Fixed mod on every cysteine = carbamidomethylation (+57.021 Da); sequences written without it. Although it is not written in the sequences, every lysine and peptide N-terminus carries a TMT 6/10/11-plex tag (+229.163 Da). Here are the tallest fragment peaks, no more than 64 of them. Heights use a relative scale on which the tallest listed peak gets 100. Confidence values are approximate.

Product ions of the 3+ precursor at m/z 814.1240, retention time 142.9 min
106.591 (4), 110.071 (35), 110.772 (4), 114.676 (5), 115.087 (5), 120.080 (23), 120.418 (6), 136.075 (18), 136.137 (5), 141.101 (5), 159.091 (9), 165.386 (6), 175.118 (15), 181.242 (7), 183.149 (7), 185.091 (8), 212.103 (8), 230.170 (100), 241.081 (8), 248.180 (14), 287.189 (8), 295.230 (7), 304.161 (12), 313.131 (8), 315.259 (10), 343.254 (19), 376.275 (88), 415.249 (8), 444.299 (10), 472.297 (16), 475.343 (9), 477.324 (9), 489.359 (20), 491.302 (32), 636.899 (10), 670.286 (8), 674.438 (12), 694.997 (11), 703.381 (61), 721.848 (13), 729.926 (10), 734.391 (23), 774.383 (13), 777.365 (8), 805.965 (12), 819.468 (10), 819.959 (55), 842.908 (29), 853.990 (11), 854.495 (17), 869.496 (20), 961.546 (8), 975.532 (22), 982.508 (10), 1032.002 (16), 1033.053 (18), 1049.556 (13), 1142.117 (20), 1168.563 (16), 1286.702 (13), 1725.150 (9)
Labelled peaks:
| m/z | ion |
|---|---|
| 376.275 | y1 +K |
| 491.302 | y2 +D |
| 703.381 | y4 +PN[Deamidated] |
| 636.899 | y7(2+) +LKV |
| 729.926 | y9(2+) +GE |
| 853.990 | y11(2+) +TF |
| 1049.556 | y14(2+) +EFD |
| 343.254 | b1 +I |
| 472.297 | b2 +E |
| 734.391 | b4 +FD |
| 982.508 | b6 +TF |
| 1168.563 | b8 +GE |
| 819.959 | b10(2+) +LK |
| 869.496 | b11(2+) +V |
| 975.532 | b13(2+) +PN[Deamidated] |
| 1033.053 | b14(2+) +D |
| 315.259 | a1 |
| 444.299 | a2 |
| 120.080 | immonium F |
| 230.170 | tag ion |
| 854.495 | y11(2+)+i |
Rank 1: IEFDTFGELKVPN[Deamidated]DK
Est. probability: 0.98
Molecular formula: C104[13C]12H181N20[15N]3O33
Theoretical neutral mass: 2439.3506 Da
Residues whose order the peaks leave open: F3-D4, T5-F6, G7-E8, L9-K10, P12-N13

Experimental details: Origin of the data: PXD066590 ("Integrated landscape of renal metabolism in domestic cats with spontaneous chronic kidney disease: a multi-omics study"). Species: Felis catus. The sample: material: kidney cortex. The digesting enzyme was trypsin. Acquisition was done on Orbitrap Fusion Lumos.